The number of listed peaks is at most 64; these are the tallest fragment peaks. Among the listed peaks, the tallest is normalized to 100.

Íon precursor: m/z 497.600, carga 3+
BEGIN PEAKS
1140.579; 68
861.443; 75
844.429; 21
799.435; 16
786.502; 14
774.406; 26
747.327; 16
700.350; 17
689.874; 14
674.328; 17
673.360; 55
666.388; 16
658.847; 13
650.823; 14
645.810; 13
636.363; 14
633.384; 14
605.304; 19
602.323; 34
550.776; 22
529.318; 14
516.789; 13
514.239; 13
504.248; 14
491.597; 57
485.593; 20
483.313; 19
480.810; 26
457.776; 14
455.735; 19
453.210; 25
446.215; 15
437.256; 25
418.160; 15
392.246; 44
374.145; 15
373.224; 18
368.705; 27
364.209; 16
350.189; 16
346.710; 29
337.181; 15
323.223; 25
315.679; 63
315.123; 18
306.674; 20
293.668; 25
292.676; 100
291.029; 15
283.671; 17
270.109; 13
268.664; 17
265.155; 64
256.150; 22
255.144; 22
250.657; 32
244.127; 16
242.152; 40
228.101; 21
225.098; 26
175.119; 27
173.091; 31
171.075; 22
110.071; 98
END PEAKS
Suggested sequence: [TMTpro]-SHTSTATQTPR [very high, 99%]
Mods: a TMTpro tag on the N-terminus
Formula: C55[13C]7H104N18[15N]2O22
Theoretical neutral mass: 1489.7810 Da
Cleavages seen: 7 of 10
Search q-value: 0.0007
Organism: Homo sapiens
Order not shown by the fragments: T7-P10
Labelled peaks:
110.071 → immonium H
173.091 → internal TA
175.119 → y1
255.144 → y2-NH3
256.150 → b2-H2O²⁺
265.155 → b2²⁺
306.674 → b3-H2O²⁺
315.679 → b3²⁺
337.181 → y6²⁺
350.189 → b4-H2O²⁺
392.246 → b1
491.597 → prec-H2O³⁺
550.776 → b8-H2O²⁺
602.323 → y5
658.847 → b10²⁺
673.360 → y6
774.406 → y7
861.443 → y8

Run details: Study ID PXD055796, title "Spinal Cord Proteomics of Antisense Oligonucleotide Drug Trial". The origin of the sample is Homo sapiens. The sample was digested using trypsin. The instrument in this experiment was Orbitrap Astral; ions were fragmented by HCD.